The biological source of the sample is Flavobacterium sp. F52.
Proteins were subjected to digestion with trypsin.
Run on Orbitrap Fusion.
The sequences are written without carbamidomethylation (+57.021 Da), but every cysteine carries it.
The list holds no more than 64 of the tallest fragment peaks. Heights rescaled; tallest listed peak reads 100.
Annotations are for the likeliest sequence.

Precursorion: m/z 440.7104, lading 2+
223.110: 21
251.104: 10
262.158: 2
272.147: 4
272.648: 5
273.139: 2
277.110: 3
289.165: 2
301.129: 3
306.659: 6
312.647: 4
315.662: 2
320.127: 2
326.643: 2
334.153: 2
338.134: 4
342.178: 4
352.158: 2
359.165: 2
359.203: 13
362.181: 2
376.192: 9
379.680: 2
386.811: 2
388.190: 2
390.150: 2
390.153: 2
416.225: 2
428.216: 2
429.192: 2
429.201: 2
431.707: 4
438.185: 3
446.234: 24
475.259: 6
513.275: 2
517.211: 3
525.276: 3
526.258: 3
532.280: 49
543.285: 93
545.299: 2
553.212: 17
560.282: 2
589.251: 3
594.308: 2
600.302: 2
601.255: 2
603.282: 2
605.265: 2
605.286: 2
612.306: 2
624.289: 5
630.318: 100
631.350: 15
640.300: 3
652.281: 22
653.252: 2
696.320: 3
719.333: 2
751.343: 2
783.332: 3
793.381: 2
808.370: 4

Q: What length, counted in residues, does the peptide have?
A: A total of 8 residues.

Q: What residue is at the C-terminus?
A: Arginine, i.e. R.

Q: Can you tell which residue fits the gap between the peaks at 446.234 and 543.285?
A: A residue mass of 97.053, that of proline (P), matches the observed gap of 97.051.

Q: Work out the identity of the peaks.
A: [(359.203, "y3"), (446.234, "y4"), (543.285, "y5"), (272.147, "y5²⁺"), (630.318, "y6"), (315.662, "y6²⁺"), (793.381, "y7"), (251.104, "b2"), (338.134, "b3"), (342.178, "y3-NH3"), (525.276, "y5-H2O"), (526.258, "y5-NH3"), (612.306, "y6-H2O"), (306.659, "y6-H2O²⁺"), (388.190, "y7-H2O²⁺"), (601.255, "b6-H2O"), (223.110, "a2"), (431.707, "precursor-H2O²⁺")]

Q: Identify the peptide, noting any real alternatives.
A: SYSPSPSR
Conf.: almost certain

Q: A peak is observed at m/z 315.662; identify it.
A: You are looking at y6²⁺ at m/z 315.662, which corresponds to the last 6 residues (SPSPSR), charge 2+.

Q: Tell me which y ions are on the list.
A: y3, y4, y5, y6 and y7.

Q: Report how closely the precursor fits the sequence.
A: m/z (calc) = 440.7116; error = -2.7 ppm.

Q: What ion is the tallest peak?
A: The ion at m/z 630.318 is y6, corresponding to the last 6 residues (SPSPSR), charge 1+.